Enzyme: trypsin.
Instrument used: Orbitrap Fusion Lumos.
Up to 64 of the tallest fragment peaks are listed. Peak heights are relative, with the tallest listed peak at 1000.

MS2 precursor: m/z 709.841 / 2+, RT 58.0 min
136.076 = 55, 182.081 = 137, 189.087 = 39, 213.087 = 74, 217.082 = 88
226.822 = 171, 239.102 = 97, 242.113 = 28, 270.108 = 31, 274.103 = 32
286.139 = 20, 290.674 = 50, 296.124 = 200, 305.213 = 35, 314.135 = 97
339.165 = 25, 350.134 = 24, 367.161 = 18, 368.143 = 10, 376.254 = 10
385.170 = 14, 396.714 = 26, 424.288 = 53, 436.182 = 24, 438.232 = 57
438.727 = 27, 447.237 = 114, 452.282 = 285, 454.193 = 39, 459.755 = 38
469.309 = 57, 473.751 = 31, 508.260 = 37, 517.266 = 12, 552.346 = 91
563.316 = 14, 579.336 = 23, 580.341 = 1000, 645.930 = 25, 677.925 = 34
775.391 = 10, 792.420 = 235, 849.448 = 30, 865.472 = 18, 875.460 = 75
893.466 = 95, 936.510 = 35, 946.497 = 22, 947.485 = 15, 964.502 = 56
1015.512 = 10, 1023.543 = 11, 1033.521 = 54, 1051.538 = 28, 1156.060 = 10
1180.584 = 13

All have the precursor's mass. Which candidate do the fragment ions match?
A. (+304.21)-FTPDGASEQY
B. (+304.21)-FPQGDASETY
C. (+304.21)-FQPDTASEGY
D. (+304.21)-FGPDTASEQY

C.

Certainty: near certain
Peaks accounted for:
b2 580.34
b1 452.28
b4 792.42
internal-PDT-H2O 296.12
y1 182.08
internal-PDT 314.14
y2 239.10
b5 893.47
a2 552.35
internal-DT 217.08
b5-H2O 875.46
internal-PD 213.09
b6 964.50
Imm-Y 136.08
b7-H2O 1033.52
a1 424.29
internal-DT-CO 189.09
a6 936.51
whole tag 305.21
internal-SEG 274.10
b7 1051.54
y3-H2O 350.13
b6-H2O 946.50
a5 865.47
b6-NH3 947.49
internal-PDTA 385.17
b2-NH3 563.32
b8 1180.58
a7 1023.54
y3 368.14
b4-NH3 775.39